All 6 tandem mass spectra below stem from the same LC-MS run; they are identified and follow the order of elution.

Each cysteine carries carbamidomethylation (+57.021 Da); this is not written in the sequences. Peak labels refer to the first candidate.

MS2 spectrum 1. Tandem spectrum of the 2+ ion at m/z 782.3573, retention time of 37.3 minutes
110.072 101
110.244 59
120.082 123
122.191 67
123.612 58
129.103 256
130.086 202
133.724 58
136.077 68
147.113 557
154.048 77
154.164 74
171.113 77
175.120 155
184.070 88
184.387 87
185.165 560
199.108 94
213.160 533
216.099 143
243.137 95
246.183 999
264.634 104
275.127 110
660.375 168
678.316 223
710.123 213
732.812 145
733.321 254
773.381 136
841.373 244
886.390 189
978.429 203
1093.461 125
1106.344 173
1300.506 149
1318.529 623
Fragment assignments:
m/z 147.113: y1 +K
m/z 246.183: y2 +V
m/z 678.316: y6
m/z 841.373: y7 +Y
m/z 978.429: y8 +H
m/z 1093.461: y9 +D
m/z 732.812: y12++ +LEE
m/z 213.160: b2 +VL
m/z 886.390: b7
m/z 1318.529: b11
m/z 129.103: y1-H2O
m/z 130.086: y1-NH3
m/z 1300.506: b11-H2O
m/z 185.165: a2
m/z 110.072: imm(H)
m/z 136.077: imm(Y)
Top candidate: VLEEDHYGMEDVK
Estimated confidence: confident, 99%
Source protein: Lon protease homolog, mitochondrial (LONP1, P36776)
Protein positions: 486-498

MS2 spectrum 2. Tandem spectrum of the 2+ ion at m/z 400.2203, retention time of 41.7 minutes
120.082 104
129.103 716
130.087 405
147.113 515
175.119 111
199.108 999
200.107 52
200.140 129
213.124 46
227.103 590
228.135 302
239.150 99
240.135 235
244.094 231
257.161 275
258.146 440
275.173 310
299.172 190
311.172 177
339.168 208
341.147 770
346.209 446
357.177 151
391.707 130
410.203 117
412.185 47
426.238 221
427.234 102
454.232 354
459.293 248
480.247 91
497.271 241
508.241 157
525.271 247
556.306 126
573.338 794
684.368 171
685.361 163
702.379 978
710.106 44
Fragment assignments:
m/z 147.113: y1 +K
m/z 275.173: y2 +Q
m/z 346.209: y3 +A
m/z 459.293: y4 +L
m/z 573.338: y5 +N
m/z 702.379: y6 +E
m/z 227.103: b2 +PE
m/z 341.147: b3 +N
m/z 454.232: b4 +L
m/z 525.271: b5 +A
m/z 129.103: y1-H2O
m/z 130.087: y1-NH3
m/z 257.161: y2-H2O
m/z 258.146: y2-NH3
m/z 556.306: y5-NH3
m/z 684.368: y6-H2O
m/z 508.241: b5-NH3
m/z 199.108: a2
m/z 426.238: a4
m/z 497.271: a5
m/z 391.707: parent-NH3++
m/z 200.140: int NL-CO
m/z 228.135: int NL
m/z 244.094: int EN
m/z 299.172: int NLA
m/z 339.168: int ENL-H2O
m/z 357.177: int ENL
m/z 427.234: int NLAQ
Top candidate: PENLAQK
Estimated confidence: confident, 99%
Source protein: Leucine-rich repeat-containing protein 28 (LRRC28, Q86X40)
Protein positions: 57-63

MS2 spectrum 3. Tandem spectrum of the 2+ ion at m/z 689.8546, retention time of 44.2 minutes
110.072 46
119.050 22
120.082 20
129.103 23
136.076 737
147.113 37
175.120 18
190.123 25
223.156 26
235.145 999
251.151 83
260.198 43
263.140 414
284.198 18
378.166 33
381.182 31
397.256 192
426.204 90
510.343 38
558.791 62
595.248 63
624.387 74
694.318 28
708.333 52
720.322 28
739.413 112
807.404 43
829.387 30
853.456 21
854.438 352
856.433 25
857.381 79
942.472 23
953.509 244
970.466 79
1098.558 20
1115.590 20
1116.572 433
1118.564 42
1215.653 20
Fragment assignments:
m/z 147.113: y1 +K
m/z 260.198: y2 +L
m/z 397.256: y3 +H
m/z 510.343: y4 +I
m/z 624.387: y5 +N
m/z 739.413: y6 +N[Deamidated]
m/z 854.438: y7 +D
m/z 953.509: y8 +V
m/z 1116.572: y9 +Y
m/z 558.791: y9++
m/z 1215.653: y10 +V
m/z 263.140: b2 +YV
m/z 426.204: b3 +Y
m/z 129.103: y1-H2O
m/z 1098.558: y9-H2O
m/z 235.145: a2
m/z 223.156: int IH-CO
m/z 251.151: int IH
m/z 378.166: int YVD
m/z 110.072: imm(H)
m/z 136.076: imm(Y)
Top candidate: YVYVDN[Deamidated]NIHLK
Estimated confidence: confident, 98%
Source protein: Leucine-rich repeat-containing protein 28 (LRRC28, Q86X40)
Protein positions: 207-217

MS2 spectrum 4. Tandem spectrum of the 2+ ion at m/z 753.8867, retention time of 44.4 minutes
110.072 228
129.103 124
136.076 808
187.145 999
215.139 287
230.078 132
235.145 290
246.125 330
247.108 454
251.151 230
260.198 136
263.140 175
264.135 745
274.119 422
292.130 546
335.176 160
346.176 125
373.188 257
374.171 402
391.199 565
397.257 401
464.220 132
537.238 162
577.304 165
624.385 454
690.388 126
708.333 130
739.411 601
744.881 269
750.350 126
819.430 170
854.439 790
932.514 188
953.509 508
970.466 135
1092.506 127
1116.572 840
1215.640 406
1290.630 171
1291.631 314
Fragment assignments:
m/z 260.198: y2 +LK
m/z 397.257: y3 +H
m/z 624.385: y5 +NI
m/z 739.411: y6 +N[Deamidated]
m/z 854.439: y7 +D
m/z 953.509: y8 +V
m/z 1116.572: y9 +Y
m/z 1215.640: y10 +V
m/z 292.130: b2 +QY
m/z 391.199: b3 +V
m/z 129.103: y1-H2O
m/z 274.119: b2-H2O
m/z 373.188: b3-H2O
m/z 374.171: b3-NH3
m/z 537.238: b4-NH3
m/z 750.350: b6-H2O
m/z 1092.506: b9-H2O
m/z 264.135: a2
m/z 744.881: parent-H2O++
m/z 230.078: int N[Deamidated]N
m/z 235.145: int YV-CO
m/z 251.151: int IH
m/z 263.140: int YV
m/z 110.072: imm(H)
m/z 136.076: imm(Y)
Top candidate: QYVYVDN[Deamidated]NIHLK
Estimated confidence: confident, 98%
Source protein: Leucine-rich repeat-containing protein 28 (LRRC28, Q86X40)
Protein positions: 206-217

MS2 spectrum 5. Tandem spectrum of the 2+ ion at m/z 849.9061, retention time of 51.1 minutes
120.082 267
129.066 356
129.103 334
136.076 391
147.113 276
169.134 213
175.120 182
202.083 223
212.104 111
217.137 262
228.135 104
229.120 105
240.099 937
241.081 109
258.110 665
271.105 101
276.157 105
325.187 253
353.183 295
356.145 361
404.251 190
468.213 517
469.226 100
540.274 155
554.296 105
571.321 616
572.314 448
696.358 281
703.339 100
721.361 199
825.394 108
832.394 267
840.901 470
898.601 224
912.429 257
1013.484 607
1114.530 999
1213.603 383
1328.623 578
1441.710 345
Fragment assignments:
m/z 147.113: y1 +K
m/z 276.157: y2 +E
m/z 404.251: y3 +K
m/z 696.358: y5 +YE
m/z 825.394: y6 +E
m/z 912.429: y7 +S
m/z 1013.484: y8 +T
m/z 1114.530: y9 +T
m/z 1213.603: y10 +V
m/z 1328.623: y11 +D
m/z 1441.710: y12 +L
m/z 721.361: y12++
m/z 258.110: b2 +EQ
m/z 129.103: y1-H2O
m/z 240.099: b2-H2O
m/z 241.081: b2-NH3
m/z 353.183: b3-H2O
m/z 468.213: b4-H2O
m/z 840.901: parent-H2O++
m/z 229.120: int LD
m/z 136.076: imm(Y)
Top candidate: EQLDVTTSEYEKEK
Estimated confidence: confident, 99%
Source protein: 60 kDa heat shock protein, mitochondrial (HSPD1, P10809)
Protein positions: 376-389

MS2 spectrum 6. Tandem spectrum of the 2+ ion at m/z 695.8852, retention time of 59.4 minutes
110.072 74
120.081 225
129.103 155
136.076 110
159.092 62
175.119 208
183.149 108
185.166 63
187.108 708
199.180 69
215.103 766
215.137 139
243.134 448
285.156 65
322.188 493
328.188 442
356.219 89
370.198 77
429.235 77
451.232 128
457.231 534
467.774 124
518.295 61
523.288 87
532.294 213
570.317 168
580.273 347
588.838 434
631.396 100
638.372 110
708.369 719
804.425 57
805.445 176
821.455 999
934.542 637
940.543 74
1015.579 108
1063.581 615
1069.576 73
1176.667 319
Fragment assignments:
m/z 175.119: y1 +R
m/z 322.188: y2 +F
m/z 451.232: y3 +E
m/z 580.273: y4 +E
m/z 708.369: y5 +K
m/z 821.455: y6 +L
m/z 934.542: y7 +I
m/z 467.774: y7++
m/z 1063.581: y8 +E
m/z 532.294: y8++
m/z 1176.667: y9 +L
m/z 588.838: y9++
m/z 638.372: y10++ +V
m/z 215.103: b2 +DV
m/z 328.188: b3 +L
m/z 457.231: b4 +E
m/z 570.317: b5 +I
m/z 940.543: b8 +LKE
m/z 1069.576: b9 +E
m/z 804.425: y6-NH3
m/z 523.288: y8-H2O++
m/z 187.108: a2
m/z 429.235: a4
m/z 243.134: int LE
m/z 356.219: int LEI
m/z 120.081: imm(F)
Top candidate: DVLEILKEEFR
Estimated confidence: confident, 99%
Source protein: 2-Hydroxyacid oxidase 1 (HAO1, Q9UJM8)
Protein positions: 331-341

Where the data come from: Species: Homo sapiens. MS/MS fragmentation: HCD.